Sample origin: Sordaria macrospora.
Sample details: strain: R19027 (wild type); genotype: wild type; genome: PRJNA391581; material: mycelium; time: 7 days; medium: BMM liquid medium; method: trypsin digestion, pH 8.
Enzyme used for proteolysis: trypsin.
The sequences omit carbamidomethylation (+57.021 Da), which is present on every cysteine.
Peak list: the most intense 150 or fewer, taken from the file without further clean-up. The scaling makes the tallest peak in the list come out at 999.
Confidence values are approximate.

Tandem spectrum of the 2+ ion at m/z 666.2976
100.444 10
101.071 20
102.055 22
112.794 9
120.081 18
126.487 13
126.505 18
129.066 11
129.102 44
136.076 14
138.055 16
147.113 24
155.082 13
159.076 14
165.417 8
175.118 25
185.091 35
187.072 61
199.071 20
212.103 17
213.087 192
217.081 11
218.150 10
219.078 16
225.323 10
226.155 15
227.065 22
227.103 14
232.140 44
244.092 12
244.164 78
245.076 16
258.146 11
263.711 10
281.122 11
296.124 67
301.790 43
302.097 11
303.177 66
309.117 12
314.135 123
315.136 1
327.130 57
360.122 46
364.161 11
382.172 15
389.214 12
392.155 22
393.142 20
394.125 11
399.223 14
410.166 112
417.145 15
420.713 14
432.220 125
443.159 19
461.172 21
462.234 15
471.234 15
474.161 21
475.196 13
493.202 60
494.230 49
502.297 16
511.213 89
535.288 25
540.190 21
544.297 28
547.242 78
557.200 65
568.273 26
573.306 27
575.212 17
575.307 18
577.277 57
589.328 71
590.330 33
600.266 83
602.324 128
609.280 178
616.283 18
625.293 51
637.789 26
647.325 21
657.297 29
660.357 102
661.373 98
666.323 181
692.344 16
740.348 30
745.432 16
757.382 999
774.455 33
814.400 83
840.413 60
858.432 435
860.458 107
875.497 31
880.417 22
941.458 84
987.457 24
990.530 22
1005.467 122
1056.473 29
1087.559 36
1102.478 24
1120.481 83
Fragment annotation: y1+ +R (175.118), y2+ +G (232.140), y3+ +A (303.177), y4+ +E (432.220), y5+ +D (547.242), y7+ +PL (757.382), y8+ +T (858.432), y9+ +M(+15.99) (1005.467), y10+ +D (1120.481), y11++ +P (609.280), y12++ +G (637.789), b3+ +GGP (212.103), b4+ +D (327.130), b5+ +M(+15.99) (474.161), b6+ +T (575.212), y7-NH3+ (740.348), y8-H2O+ (840.413), y8-H2O++ (420.713), y9-H2O+ (987.457), y9-H2O++ (494.230), y10-H2O+ (1102.478), y11-CH4SO++ (577.277), y11-H2O++ (600.266), b4-H2O+ (309.117), b5-CH4SO+ (410.166), b6-CH4SO+ (511.213), b6-H2O+ (557.200), p-H2O++ (657.297), int(AG-CO) (101.071), int(AG) (129.066), int(GP) (155.082), int(PD-CO) (185.091), int(PD) (213.087), int(DE-CO) (217.081), int(DE-H2O) (227.065), int(DE) (245.076), int(PDM(+15.99)) (360.122), int(GPDM(+15.99)) (417.145), int(PDM(+15.99)T) (461.172), E immonium (102.055)
Peptide candidates:
- GGPDM(+15.99)TPLDEAGR	99%
Modified residues: oxidation on M5
Formula: C53H86N16O22S
Calculated monoisotopic mass: 1330.5823 Da
Mass error: -1.3 ppm
Explained intensity: 60%
Bond coverage: 11 of 12
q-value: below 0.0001
Precursor neutral mass: 1330.581 Da
Residues the ladder does not order: P7-L8